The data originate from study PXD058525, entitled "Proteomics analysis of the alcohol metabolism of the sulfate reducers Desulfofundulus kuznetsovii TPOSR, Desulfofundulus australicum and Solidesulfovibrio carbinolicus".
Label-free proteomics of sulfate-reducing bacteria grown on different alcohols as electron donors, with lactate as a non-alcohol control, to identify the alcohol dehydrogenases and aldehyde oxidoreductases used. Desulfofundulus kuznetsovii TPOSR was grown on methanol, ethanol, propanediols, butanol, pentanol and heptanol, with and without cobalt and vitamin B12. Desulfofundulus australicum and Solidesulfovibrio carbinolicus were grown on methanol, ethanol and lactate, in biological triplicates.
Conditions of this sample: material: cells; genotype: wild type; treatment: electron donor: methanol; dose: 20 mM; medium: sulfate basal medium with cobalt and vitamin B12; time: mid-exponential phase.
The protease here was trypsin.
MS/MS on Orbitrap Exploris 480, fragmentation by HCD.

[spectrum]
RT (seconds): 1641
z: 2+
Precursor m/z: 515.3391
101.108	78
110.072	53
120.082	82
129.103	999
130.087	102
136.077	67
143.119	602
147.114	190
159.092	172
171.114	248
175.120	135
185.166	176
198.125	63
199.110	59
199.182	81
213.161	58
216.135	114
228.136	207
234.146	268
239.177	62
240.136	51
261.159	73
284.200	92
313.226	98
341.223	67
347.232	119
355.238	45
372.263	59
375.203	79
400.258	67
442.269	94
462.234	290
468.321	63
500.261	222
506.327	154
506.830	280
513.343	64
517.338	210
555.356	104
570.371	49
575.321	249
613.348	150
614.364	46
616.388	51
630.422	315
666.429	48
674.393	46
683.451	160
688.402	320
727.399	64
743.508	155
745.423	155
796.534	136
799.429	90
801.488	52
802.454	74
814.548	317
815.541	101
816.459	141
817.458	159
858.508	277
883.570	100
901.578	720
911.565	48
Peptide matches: {"KSAILGLLSK": "99%"}
PTMs: none; Chemical formula: C47H88N12O13; Theoretical neutral mass: 1028.6594 Da; Precursor error: +4.1 ppm; Share of listed intensity explained: 47%; Protein: DNA 3'-5' helicase (C3Y92_16885, A0A4P6HNJ3); Position in protein: 141-150; Neutral mass: 1028.664 Da
Ion assignments: 147.114 is y1 +K, 234.146 is y2 +S, 347.232 is y3 +L, 517.338 is y5 +GL, 630.422 is y6 +L, 743.508 is y7 +I, 814.548 is y8 +A, 901.578 is y9 +S, 216.135 is b2 +KS, 400.258 is b4 +AI, 513.343 is b5 +L, 683.451 is b7 +GL, 796.534 is b8 +L, 883.570 is b9 +S, 129.103 is y1-H2O, 130.087 is y1-NH3, 198.125 is b2-H2O, 199.110 is b2-NH3, 666.429 is b7-NH3, 101.108 is a1, 372.263 is a4, 506.830 is precursor-NH3++, 284.200 is int ILG, 355.238 is int AILG